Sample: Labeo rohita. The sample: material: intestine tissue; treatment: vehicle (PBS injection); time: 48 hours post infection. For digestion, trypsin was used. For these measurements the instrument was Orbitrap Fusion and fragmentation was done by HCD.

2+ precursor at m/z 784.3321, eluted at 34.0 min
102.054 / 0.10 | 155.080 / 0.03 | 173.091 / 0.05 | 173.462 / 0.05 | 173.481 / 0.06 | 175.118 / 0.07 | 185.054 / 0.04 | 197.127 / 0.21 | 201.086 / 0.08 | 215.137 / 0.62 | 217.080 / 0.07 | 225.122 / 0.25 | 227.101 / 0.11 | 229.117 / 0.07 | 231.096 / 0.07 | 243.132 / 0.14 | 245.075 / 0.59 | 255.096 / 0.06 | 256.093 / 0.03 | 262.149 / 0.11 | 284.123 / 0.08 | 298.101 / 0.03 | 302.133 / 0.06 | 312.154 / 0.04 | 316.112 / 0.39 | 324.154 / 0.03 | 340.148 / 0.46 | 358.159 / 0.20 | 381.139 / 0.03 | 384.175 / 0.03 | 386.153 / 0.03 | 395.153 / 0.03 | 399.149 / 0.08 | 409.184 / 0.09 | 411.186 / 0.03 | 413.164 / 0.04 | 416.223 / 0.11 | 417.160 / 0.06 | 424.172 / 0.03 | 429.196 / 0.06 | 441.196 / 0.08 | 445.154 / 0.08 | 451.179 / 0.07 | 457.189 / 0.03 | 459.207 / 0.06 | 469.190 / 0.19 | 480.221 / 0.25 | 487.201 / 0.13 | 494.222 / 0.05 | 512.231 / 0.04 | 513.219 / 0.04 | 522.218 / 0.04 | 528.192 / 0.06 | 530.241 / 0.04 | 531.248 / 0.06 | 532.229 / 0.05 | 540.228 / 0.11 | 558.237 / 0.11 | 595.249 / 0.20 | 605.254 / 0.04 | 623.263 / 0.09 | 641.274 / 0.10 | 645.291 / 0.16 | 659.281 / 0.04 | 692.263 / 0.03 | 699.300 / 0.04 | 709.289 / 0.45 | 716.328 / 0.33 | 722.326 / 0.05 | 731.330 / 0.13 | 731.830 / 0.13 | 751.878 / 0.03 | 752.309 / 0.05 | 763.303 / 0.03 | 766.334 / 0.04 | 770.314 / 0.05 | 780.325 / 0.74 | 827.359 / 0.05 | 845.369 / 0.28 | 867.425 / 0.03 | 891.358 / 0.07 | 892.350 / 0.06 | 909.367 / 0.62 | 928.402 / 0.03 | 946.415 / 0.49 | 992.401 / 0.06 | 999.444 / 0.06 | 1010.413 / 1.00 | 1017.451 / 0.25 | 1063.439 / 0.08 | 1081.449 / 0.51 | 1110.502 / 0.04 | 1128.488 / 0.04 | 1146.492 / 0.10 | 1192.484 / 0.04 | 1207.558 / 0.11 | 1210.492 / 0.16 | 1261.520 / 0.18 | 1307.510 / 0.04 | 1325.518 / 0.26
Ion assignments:
102.054 a1
155.080 internal AT-H2O
173.091 internal AT
175.118 y1
201.086 internal EA
215.137 a2
217.080 internal DE-CO
225.122 b2-H2O
229.117 internal LD
231.096 internal TE
243.132 b2
245.075 internal DE
262.149 y2
284.123 internal EAT-H2O
298.101 internal DEA-H2O
302.133 internal EAT
316.112 internal DEA
340.148 b3-H2O
358.159 b3
409.184 y3
416.223 y4-CH4SO
417.160 internal DEAT
429.196 internal LDEA
459.207 a4
469.190 b4-H2O
480.221 y4
487.201 b4
530.241 a5
531.248 y5-CH4SO
532.229 y10-H2O^2
540.228 b5-H2O
558.237 b5
595.249 y5
641.274 b6-H2O
645.291 y6-CH4SO
659.281 b6
692.263 y6-NH3
709.289 y6
716.328 y7-CH4SO
763.303 y7-NH3
770.314 b7-H2O
780.325 y7
845.369 y8-CH4SO
891.358 y8-H2O
909.367 y8
946.415 y9-CH4SO
992.401 y9-H2O
1010.413 y9
1017.451 y10-CH4SO
1063.439 y10-H2O
1081.449 y10
1146.492 y11-CH4SO
1192.484 y11-H2O
1210.492 y11
1261.520 y12-CH4SO
1307.510 y12-H2O
1325.518 y12
Peptide matches:
1) ELDEATEANDAM(+15.99)SR [very strong]
PTMs: oxidation on M12
Molecular formula: C60H98N18O29S
Residues whose order the peaks leave open: E1-L2